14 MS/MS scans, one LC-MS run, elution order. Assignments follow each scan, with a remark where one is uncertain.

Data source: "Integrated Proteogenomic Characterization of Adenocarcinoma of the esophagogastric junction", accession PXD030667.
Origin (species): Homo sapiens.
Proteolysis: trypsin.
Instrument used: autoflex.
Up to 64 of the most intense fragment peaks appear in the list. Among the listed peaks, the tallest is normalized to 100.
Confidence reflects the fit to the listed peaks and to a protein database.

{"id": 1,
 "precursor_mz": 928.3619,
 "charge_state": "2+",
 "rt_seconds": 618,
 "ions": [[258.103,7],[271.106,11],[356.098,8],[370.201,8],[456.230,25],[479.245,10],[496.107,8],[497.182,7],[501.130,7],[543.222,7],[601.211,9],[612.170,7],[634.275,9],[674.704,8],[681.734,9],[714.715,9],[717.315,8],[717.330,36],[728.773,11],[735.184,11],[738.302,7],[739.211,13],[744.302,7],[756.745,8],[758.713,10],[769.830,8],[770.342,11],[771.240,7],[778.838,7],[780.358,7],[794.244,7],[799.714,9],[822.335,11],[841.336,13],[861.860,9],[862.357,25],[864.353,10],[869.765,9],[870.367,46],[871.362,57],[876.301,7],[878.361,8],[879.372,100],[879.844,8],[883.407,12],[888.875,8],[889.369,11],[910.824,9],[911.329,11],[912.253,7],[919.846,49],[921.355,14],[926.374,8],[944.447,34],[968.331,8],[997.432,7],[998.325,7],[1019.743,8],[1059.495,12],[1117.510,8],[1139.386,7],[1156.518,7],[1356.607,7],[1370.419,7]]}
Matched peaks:
- b3-H3PO4, 271.106
- y4, 456.230
- b5, 612.170
- y7, 717.330
- y15-H3PO4++, 778.838
- precursor-H3PO4++, 879.372
- precursor-NH3++, 919.846
- y9, 944.447
- b10, 1139.386
Best match: NSS[Phospho]DQEGNNISSSSGHR
Est. probability: 85%
Not ruled out: NS[Phospho]SDQEGNNISSSSGHR (prob. 5%)
The doubt is over which residue is modified.
Protein's organism: Homo sapiens | Order taken from the database: N1-Q5, E6-N8, N9-I10, S14-R17

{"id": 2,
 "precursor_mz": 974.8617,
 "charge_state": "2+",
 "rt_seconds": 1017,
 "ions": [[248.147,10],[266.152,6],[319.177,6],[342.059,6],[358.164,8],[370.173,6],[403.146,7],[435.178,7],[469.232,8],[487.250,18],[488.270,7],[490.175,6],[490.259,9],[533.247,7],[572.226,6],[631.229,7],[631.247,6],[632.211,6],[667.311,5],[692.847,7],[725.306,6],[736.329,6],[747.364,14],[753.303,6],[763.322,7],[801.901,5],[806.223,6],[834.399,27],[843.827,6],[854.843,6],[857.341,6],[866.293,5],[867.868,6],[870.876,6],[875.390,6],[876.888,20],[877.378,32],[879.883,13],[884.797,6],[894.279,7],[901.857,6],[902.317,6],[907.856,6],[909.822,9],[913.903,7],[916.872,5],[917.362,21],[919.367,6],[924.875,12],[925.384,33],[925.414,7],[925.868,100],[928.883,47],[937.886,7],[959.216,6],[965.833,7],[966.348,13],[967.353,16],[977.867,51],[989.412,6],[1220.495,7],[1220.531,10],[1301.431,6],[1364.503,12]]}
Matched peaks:
- b2-H2O, 248.147
- y4-H2O, 469.232
- y4, 487.250
- b5-H3PO4, 631.229
- y6, 747.364
- y7, 834.399
- y14-H3PO4++, 857.341
- precursor-H3PO4++, 925.868
- precursor-NH3++, 966.348
- y10, 1220.531
- b11-H3PO4, 1364.503
Best match: HKS[Phospho]ES[Phospho]PC[Carbamidomethyl]ESPYPNEK
Est. probability: 90%
Not ruled out: n/a
Protein's organism: Homo sapiens | Order taken from the database: H1-S5, P6-E8, P10-Y11, P12-K15

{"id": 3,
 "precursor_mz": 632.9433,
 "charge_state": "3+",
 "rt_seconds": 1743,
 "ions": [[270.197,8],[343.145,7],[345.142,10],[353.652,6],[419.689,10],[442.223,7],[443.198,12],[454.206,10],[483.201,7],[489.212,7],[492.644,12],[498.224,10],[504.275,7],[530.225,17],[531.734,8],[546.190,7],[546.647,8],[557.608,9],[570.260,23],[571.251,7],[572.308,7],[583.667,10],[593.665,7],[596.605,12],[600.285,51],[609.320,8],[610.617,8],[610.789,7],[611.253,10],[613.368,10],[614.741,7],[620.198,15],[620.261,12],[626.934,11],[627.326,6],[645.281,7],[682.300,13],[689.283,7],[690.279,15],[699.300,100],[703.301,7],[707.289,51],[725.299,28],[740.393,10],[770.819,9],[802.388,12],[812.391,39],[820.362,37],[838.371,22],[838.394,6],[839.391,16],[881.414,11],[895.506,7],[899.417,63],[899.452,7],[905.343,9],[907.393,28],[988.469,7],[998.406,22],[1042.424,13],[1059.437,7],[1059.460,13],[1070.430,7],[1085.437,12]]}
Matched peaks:
- b2, 270.197
- b7++, 419.689
- y8++, 530.225
- y4, 570.260
- precursor-H3PO4+++, 600.285
- b5-H2O, 620.261
- precursor-H2O+++, 626.934
- b6-H3PO4, 627.326
- y5, 699.300
- b6-H2O, 707.289
- b6, 725.299
- b7-H3PO4, 740.393
- y6, 812.391
- b7-H2O, 820.362
- b7, 838.371
- y7-H2O, 881.414
- y7, 899.417
- b8, 998.406
- y8-NH3, 1042.424
- y8, 1059.460
- b9, 1085.437
Best match: RLS[Phospho]NSSLC[Carbamidomethyl]SIEEEHR
Est. probability: 80%
Not ruled out: RLSNS[Phospho]SLC[Carbamidomethyl]SIEEEHR (prob. 15%)
The doubt is over which residue is modified.
Protein's organism: Homo sapiens

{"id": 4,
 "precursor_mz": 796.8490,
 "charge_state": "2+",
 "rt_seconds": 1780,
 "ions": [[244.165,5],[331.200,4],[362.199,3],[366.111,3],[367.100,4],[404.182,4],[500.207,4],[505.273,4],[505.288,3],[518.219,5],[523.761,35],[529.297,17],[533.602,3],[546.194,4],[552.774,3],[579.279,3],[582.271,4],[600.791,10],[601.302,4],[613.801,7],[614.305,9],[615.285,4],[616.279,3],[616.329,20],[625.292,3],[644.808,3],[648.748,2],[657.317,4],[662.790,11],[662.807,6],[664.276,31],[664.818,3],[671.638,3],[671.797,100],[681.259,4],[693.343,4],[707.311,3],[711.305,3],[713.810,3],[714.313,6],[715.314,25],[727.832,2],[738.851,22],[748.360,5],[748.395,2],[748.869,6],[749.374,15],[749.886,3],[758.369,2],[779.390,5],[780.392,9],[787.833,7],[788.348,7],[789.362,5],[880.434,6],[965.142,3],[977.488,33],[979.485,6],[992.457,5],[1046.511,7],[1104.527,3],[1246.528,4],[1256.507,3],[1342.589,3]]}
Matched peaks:
- y2, 244.165
- y3, 331.200
- b5-H3PO4, 518.219
- y10-H3PO4++, 523.761
- y5, 529.297
- y6, 616.329
- y12-H2O++, 662.790
- y12++, 671.797
- y13++, 715.314
- y7, 779.390
- precursor-H2O++, 787.833
- y8, 880.434
- y9, 977.488
- y10-H3PO4, 1046.511
- y12, 1342.589
Best match: YSPTS[Phospho]PTYSPTSPK
Est. probability: 98%
Not ruled out: n/a
Protein's organism: Homo sapiens | Order taken from the database: P3-S5, P10-T11, P13-K14

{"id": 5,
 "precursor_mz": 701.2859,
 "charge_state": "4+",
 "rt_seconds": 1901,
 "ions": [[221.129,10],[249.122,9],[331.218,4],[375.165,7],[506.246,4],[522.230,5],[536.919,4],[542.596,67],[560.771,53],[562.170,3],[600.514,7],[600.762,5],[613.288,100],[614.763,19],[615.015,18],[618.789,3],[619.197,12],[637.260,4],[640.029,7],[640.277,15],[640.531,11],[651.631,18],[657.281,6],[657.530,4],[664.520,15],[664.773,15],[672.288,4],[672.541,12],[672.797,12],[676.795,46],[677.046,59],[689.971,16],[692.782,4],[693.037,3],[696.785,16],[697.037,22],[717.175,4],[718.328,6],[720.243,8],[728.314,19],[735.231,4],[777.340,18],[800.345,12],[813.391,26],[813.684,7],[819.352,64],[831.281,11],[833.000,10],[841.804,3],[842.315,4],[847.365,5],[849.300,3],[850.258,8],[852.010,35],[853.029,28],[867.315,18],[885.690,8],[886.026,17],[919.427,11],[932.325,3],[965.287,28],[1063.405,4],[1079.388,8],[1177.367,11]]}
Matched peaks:
- a2, 221.129
- b2, 249.122
- y2, 331.218
- b4-H3PO4, 375.165
- int DPHR, 506.246
- b5-H3PO4, 522.230
- y13+++, 542.596
- y9++, 560.771
- y15+++, 613.288
- b6-H3PO4, 637.260
- y16+++, 651.631
- y22++++, 664.520
- y22++++ isotope, 664.773
- precursor-H3PO4++++, 676.795
- precursor-H3PO4++++ isotope, 677.046
- y17+++, 689.971
- precursor-H2O++++, 696.785
- precursor-NH3++++, 697.037
- int PDPHRD, 718.328
- y18+++, 728.314
- b6, 735.231
- y19+++, 777.340
- y13++, 813.391
- y20+++, 833.000
- b14++, 841.804
- b7, 850.258
- y21+++, 852.010
- b8-H3PO4, 867.315
- y22+++, 885.690
- y22+++ isotope, 886.026
- y15++, 919.427
- b8, 965.287
- b10-H3PO4, 1079.388
- b10, 1177.367
Best match: FTGS[Phospho]FDDDPDPHRDPYGEEVDRR
Est. probability: 95%
Not ruled out: n/a
Protein's organism: Homo sapiens | Order taken from the database: P9-D10, P11-D14, P15-D21

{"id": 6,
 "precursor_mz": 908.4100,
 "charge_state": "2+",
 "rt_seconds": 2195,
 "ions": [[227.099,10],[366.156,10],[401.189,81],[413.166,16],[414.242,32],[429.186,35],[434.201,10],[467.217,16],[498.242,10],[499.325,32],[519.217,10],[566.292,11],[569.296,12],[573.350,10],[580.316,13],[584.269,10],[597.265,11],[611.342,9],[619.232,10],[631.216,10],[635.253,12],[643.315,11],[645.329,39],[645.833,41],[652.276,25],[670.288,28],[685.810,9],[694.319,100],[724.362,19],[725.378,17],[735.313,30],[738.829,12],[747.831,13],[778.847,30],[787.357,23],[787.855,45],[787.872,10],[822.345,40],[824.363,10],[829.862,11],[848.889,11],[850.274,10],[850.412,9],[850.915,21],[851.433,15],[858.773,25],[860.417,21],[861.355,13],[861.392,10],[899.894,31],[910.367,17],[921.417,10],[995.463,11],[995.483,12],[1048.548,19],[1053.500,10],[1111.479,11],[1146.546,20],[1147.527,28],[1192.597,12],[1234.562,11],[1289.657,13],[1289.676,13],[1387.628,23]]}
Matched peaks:
- a4, 401.189
- y4, 414.242
- b4, 429.186
- int PGSPQV, 566.292
- y6-H3PO4, 580.316
- y14-H3PO4++, 645.329
- y14-H3PO4++ isotope, 645.833
- b7-H2O, 652.276
- b7, 670.288
- y14-NH3++, 685.810
- y14++, 694.319
- y8-H3PO4, 724.362
- y7, 735.313
- y15-NH3++, 778.847
- y15++, 787.357
- y8, 822.345
- precursor-NH3++, 899.894
- y9, 921.417
- y11-H3PO4, 1048.548
- y13-H3PO4, 1192.597
- y14-H3PO4, 1289.657
- y14, 1387.628
Best match: AGNWPGSPQVSGPS[Phospho]PAAR
Est. probability: 99%
Not ruled out: n/a
Protein's organism: Homo sapiens | Order taken from the database: A1-N3, P5-S7, P8-Q9, G12-S14, P15-R18

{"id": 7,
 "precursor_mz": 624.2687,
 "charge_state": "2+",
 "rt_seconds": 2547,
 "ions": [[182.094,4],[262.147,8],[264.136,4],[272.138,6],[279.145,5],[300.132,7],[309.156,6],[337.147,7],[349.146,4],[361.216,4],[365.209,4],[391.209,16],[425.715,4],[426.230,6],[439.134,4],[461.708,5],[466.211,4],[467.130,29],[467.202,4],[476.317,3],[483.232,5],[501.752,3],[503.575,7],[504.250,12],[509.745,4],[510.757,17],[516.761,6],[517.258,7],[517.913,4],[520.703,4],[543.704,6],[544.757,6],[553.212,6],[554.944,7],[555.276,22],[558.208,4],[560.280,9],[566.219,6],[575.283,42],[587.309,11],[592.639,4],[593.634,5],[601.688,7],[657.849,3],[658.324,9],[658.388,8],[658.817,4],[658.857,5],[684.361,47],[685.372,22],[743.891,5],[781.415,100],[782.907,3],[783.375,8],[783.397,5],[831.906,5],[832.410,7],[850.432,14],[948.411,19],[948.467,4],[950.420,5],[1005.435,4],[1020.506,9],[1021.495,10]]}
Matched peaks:
- a3, 272.138
- b3, 300.132
- y6++, 391.209
- y7-H3PO4++, 425.715
- a4, 439.134
- b4, 467.130
- precursor-H3PO4++, 575.283
- y6, 781.415
- y7-H3PO4, 850.432
- y7, 948.411
- y8, 1005.435
Best match: NQGS[Phospho]S[Phospho]LLGRR
Est. probability: 60%
Not ruled out: n/a

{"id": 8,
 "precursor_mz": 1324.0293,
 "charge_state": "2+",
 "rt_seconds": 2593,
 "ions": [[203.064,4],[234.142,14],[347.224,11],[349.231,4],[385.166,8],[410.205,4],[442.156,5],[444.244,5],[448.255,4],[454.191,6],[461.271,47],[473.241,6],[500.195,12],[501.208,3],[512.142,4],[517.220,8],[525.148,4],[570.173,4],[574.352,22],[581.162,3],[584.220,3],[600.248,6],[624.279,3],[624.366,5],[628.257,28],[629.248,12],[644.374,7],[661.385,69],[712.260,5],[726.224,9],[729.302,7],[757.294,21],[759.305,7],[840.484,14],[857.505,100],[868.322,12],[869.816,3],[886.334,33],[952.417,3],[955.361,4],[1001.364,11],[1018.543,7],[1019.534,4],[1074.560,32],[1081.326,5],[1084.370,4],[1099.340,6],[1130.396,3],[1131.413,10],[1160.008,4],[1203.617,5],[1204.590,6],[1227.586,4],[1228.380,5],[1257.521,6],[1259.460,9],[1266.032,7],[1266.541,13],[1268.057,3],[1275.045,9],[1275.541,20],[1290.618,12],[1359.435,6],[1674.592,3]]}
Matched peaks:
- b2, 203.064
- y2, 234.142
- y3, 347.224
- b4-H3PO4, 385.166
- y4-NH3, 444.244
- y4, 461.271
- b5-H3PO4, 500.195
- y5, 574.352
- int PVSINL, 624.366
- b6-H3PO4, 628.257
- y6, 661.385
- b6, 726.224
- b7-H3PO4, 757.294
- y8-NH3, 840.484
- y8, 857.505
- b8-H3PO4, 886.334
- y17-H2O++, 952.417
- b9-H3PO4, 1001.364
- y10, 1074.560
- b9-H2O, 1081.326
- b9, 1099.340
- b10-H3PO4, 1130.396
- y11, 1203.617
- b10, 1228.380
- b11-H3PO4, 1259.460
- precursor-H3PO4++, 1275.045
- precursor-H3PO4++ isotope, 1275.541
- y12, 1290.618
Best match: SDIS[Phospho]DQEEDEESEGC[Carbamidomethyl]PVSINLSK
Est. probability: 90%
Not ruled out: S[Phospho]DISDQEEDEESEGC[Carbamidomethyl]PVSINLSK (prob. 10%)
The doubt is over which residue is modified.
Protein's organism: Homo sapiens | Order taken from the database: S1-D2, I3-Q6, E7-D9, G14-C15, P16-V17, S22-K23

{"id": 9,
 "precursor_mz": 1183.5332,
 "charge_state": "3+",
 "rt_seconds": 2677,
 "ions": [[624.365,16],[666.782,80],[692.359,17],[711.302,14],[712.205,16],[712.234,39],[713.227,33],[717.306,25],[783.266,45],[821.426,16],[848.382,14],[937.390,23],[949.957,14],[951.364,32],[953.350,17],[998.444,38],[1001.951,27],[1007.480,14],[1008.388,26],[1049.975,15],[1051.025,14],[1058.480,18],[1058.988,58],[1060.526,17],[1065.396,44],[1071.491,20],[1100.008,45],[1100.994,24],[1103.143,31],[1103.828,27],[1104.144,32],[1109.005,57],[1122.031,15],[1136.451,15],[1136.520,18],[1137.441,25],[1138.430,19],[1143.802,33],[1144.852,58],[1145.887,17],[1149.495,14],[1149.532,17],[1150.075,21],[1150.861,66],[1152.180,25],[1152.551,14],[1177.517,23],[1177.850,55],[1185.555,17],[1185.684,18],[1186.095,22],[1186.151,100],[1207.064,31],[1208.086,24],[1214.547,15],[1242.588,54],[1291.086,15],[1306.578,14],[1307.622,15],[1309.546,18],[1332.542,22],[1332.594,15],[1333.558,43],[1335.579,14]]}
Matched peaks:
- y13++, 666.782
- y5, 712.234
- y14++, 717.306
- y6, 783.266
- b8, 937.390
- y8, 951.364
- b19++, 1001.951
- y9, 1008.388
- b20-NH3++, 1049.975
- b20++, 1058.480
- y10, 1065.396
- b21-H2O++, 1100.008
- y32+++, 1103.143
- b21++, 1109.005
- y11, 1136.451
- precursor-H3PO4+++, 1150.861
- precursor-H2O+++, 1177.517
- precursor-NH3+++, 1177.850
- y23++, 1185.555
- b23++, 1207.064
- b24++, 1242.588
- b26-NH3++, 1291.086
- y26++, 1306.578
- y13, 1332.542
Best match: LQLGTS[Phospho]QEGQGQTASHGELLTPVAGGPAAGC[Carbamidomethyl]C[Carbamidomethyl]C[Carbamidomethyl]R
Est. probability: 60%
Not ruled out: LQLGT[Phospho]SQEGQGQTASHGELLTPVAGGPAAGC[Carbamidomethyl]C[Carbamidomethyl]C[Carbamidomethyl]R (prob. 20%); LQLGTSQEGQGQTAS[Phospho]HGELLTPVAGGPAAGC[Carbamidomethyl]C[Carbamidomethyl]C[Carbamidomethyl]R (prob. 5%)
The doubt is over which residue is modified.
Protein's organism: Homo sapiens

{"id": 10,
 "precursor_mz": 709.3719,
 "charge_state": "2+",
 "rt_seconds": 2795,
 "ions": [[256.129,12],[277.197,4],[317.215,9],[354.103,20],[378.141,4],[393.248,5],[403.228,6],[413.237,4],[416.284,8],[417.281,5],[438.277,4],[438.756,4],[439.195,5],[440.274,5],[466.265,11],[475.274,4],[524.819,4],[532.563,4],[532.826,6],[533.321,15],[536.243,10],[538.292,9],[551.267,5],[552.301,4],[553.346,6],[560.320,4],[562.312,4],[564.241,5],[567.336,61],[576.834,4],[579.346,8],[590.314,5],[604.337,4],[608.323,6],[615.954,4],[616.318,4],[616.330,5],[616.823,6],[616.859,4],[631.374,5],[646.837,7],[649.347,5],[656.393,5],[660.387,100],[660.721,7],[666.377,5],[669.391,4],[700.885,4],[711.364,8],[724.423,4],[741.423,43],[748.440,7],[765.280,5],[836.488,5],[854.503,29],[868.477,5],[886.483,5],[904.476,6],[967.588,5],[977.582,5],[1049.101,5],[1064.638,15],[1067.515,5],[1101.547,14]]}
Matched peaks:
- b3-H3PO4, 256.129
- y3, 317.215
- b3, 354.103
- int S[Phospho]PL, 378.141
- y4, 416.284
- b5-H3PO4, 466.265
- y10++, 532.826
- a5, 536.243
- b10++, 551.267
- y5, 553.346
- b5, 564.241
- y11-H3PO4++, 567.336
- b6-H3PO4, 579.346
- y11++, 616.330
- y12-H3PO4++, 616.859
- precursor-H3PO4++, 660.387
- b7-H3PO4, 666.377
- y7, 741.423
- y8-H2O, 836.488
- y8, 854.503
- b9-H3PO4, 904.476
- y9, 967.588
- y10, 1064.638
Best match: SVS[Phospho]PLLSTHVLGK
Est. probability: 99%
Not ruled out: n/a
Protein's organism: Homo sapiens | Order taken from the database: S1-V2, S7-T8, L11-K13

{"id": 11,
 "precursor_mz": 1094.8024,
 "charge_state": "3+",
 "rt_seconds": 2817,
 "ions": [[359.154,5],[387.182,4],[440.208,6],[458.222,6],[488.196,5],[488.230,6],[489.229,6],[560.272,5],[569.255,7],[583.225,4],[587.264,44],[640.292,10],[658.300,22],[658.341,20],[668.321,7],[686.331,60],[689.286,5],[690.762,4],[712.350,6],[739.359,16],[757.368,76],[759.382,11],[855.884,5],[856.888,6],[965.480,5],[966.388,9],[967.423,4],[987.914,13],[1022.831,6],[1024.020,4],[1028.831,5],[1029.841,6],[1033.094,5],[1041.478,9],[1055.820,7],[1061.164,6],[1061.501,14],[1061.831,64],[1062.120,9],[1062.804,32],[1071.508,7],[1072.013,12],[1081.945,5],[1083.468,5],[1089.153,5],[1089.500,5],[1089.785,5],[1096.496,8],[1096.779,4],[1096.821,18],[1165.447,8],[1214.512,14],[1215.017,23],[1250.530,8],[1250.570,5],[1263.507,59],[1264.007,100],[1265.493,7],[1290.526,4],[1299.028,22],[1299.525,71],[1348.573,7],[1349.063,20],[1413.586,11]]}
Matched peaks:
- int TQE, 359.154
- b4, 387.182
- b5-H2O, 440.208
- b5, 458.222
- y4, 488.230
- b6-H2O, 569.255
- b6, 587.264
- a7, 658.341
- b7-H2O, 668.321
- b7, 686.331
- int PVS[Phospho]PEV, 689.286
- y11++, 690.762
- b8-H2O, 739.359
- b8, 757.368
- precursor-H3PO4+++, 1062.120
- y18++, 1081.945
- y19++, 1165.447
- y21-H3PO4++, 1214.512
- y21-H3PO4++ isotope, 1215.017
- y21++, 1263.507
- y21++ isotope, 1264.007
- y22-NH3++, 1290.526
- y22++, 1299.028
- y23++, 1348.573
- b25-H3PO4++, 1349.063
Best match: VSAEAEVAPVS[Phospho]PEVTQEVVEEHC[Carbamidomethyl]AS[Phospho]PEDK
Est. probability: 85%
Not ruled out: n/a
Protein's organism: Homo sapiens | Order taken from the database: V1-E4, P9-V10, P12-V18, V19-S25, P26-K29

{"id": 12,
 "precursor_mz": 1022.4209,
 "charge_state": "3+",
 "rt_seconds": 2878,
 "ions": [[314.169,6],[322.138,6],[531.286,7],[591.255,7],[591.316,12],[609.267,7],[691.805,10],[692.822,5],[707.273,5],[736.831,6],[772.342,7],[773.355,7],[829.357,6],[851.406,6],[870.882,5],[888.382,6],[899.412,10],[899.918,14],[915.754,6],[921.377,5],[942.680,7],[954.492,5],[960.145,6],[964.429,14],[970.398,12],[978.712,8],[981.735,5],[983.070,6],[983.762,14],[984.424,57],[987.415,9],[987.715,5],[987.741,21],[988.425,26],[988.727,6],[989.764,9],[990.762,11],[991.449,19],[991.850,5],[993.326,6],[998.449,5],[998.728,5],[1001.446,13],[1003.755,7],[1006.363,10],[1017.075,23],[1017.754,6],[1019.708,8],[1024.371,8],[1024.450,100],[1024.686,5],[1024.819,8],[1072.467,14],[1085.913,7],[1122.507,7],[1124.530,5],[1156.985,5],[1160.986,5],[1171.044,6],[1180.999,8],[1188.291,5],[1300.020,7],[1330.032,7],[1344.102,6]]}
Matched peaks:
- b6-H3PO4, 609.267
- y16++, 899.412
- y16++ isotope, 899.918
- precursor-H3PO4+++, 989.764
- b9-H2O, 1006.363
- b9, 1024.371
- y10, 1122.507
Best match: ASFSS[Phospho]FDTTDEGPVYC[Carbamidomethyl]VPHEEAPAESR
Est. probability: 20%
Not ruled out: ASFS[Phospho]SFDTTDEGPVYC[Carbamidomethyl]VPHEEAPAESR (prob. 20%); AS[Phospho]FSSFDTTDEGPVYC[Carbamidomethyl]VPHEEAPAESR (prob. 15%); IYRLRTQDDGEDENNT[Phospho]WNGNSTQQM (prob. 5%)

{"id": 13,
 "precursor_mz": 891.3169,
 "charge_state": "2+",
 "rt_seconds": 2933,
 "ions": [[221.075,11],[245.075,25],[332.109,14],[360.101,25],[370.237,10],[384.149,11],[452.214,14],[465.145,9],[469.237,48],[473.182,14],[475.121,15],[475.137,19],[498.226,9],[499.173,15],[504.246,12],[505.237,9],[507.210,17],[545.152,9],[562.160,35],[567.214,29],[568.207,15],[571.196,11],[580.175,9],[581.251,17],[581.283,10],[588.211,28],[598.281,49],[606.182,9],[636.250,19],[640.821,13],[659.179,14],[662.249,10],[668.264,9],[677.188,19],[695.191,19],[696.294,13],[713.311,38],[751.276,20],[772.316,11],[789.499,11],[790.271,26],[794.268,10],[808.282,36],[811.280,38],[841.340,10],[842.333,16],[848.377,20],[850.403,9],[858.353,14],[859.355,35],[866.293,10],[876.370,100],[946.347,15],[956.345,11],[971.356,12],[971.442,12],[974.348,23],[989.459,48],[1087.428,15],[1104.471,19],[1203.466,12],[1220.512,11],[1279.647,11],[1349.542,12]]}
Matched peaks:
- y2, 221.075
- int ED, 245.075
- int EDS, 332.109
- int DDE, 360.101
- y4, 465.145
- b5-H3PO4, 469.237
- int LDDE, 473.182
- int DYLD, 507.210
- y5-H2O, 562.160
- b5, 567.214
- y5, 580.175
- b6-H3PO4, 598.281
- y6-H2O, 677.188
- y6, 695.191
- b7-H3PO4, 713.311
- y7-H2O, 790.271
- b7-NH3, 794.268
- y7, 808.282
- b7, 811.280
- precursor-H3PO4++, 842.333
- b8-H3PO4, 876.370
- a8, 946.347
- b8-H2O, 956.345
- y8, 971.356
- b8, 974.348
- b9-H3PO4, 989.459
- b9, 1087.428
- b10-H3PO4, 1104.471
Best match: T[Phospho]LSNAEDYLDDEDSD
Est. probability: 80%
Not ruled out: TLS[Phospho]NAEDYLDDEDSD (prob. 20%)
The doubt is over which residue is modified.
Protein's organism: Homo sapiens

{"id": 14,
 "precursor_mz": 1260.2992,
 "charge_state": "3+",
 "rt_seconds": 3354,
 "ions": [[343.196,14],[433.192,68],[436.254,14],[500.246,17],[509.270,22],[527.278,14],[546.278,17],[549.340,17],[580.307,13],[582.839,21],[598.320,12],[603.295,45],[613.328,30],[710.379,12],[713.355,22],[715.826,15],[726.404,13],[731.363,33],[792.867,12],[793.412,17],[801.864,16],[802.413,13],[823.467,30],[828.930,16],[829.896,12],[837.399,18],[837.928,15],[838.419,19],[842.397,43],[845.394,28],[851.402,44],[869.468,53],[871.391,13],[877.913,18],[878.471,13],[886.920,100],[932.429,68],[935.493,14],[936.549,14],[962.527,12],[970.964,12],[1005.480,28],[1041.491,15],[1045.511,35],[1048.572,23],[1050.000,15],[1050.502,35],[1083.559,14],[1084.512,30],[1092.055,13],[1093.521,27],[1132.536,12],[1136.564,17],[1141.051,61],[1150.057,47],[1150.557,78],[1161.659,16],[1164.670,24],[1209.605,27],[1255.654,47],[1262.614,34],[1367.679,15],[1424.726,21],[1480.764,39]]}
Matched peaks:
- b4, 343.196
- y4, 433.192
- int LPQP, 436.254
- b10++, 527.278
- y5, 546.278
- int PQPIL, 549.340
- y6, 603.295
- b15-H2O++, 792.867
- b15++, 801.864
- b16-H3PO4++, 802.413
- b17-H3PO4++, 837.928
- b16-H2O++, 842.397
- y8, 845.394
- b16++, 851.402
- b8, 869.468
- b17-H2O++, 877.913
- b17++, 886.920
- y9, 932.429
- b19++, 970.964
- b20-H2O++, 1005.480
- b21-NH3++, 1041.491
- y10, 1045.511
- b21++, 1050.000
- b21++ isotope, 1050.502
- b22-H2O++, 1084.512
- b22++, 1093.521
- b23-H2O++, 1141.051
- b23++, 1150.057
- b23++ isotope, 1150.557
- b12-H3PO4, 1209.605
- y12, 1255.654
- b25++, 1262.614
- b27++, 1367.679
- y14, 1480.764
Best match: LSAAPC[Carbamidomethyl]IRPSSS[Phospho]PPTVAPASASLPQPILSNQGILGDE
Est. probability: 70%
Not ruled out: LSAAPC[Carbamidomethyl]IRPSS[Phospho]SPPTVAPASASLPQPILSNQGILGDE (prob. 15%); LSAAPC[Carbamidomethyl]IRPS[Phospho]SSPPTVAPASASLPQPILSNQGILGDE (prob. 10%)
The doubt is over which residue is modified.
Protein's organism: Homo sapiens